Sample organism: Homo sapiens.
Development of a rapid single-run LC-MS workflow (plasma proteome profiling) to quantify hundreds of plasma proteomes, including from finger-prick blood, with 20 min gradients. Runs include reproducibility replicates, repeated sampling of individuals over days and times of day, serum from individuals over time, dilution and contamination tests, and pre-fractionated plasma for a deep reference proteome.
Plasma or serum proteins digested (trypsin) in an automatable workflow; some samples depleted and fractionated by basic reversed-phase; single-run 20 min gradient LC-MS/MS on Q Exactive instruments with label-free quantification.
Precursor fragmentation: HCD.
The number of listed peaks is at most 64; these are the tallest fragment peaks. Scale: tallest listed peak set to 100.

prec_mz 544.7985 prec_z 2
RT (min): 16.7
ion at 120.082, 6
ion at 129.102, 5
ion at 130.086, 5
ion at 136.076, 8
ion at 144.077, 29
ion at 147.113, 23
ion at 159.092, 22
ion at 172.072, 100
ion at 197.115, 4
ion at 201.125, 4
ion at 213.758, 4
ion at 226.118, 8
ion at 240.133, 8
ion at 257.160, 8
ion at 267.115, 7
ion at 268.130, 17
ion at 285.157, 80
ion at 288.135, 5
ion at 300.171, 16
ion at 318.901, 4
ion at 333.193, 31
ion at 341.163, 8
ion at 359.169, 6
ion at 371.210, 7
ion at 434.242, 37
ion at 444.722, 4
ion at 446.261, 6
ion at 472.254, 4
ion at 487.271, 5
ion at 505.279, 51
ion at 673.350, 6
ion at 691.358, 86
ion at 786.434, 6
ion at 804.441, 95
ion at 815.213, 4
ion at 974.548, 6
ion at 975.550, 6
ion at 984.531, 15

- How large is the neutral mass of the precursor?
  Multiplying (m/z − 1.00728) by 2 gives a neutral mass of 1087.582 Da.

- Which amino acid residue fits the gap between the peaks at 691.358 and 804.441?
  Spacing 113.083 -> leucine or isoleucine (L/I), residue mass 113.084.

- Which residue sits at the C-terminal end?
  That is lysine (K).

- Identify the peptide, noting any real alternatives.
    NGIIWATWK | 99%

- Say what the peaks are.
  172.072 = b2; 804.441 = y6; 691.358 = y5; 285.157 = b3; 505.279 = y4; 434.242 = y3; 333.193 = y2; 144.077 = a2; 147.113 = y1; 159.092 = imm. W; 268.130 = b3-NH3; 300.171 = internal-IW; 257.160 = a3; 371.210 = internal-IWA; 975.550 = y8 M+1; 974.548 = y8; 673.350 = y5-H2O; 786.434 = y6-H2O; 288.135 = internal-TW; 487.271 = y4-H2O; 130.086 = y1-NH3; 129.102 = y1-H2O; 472.254 = internal-IWAT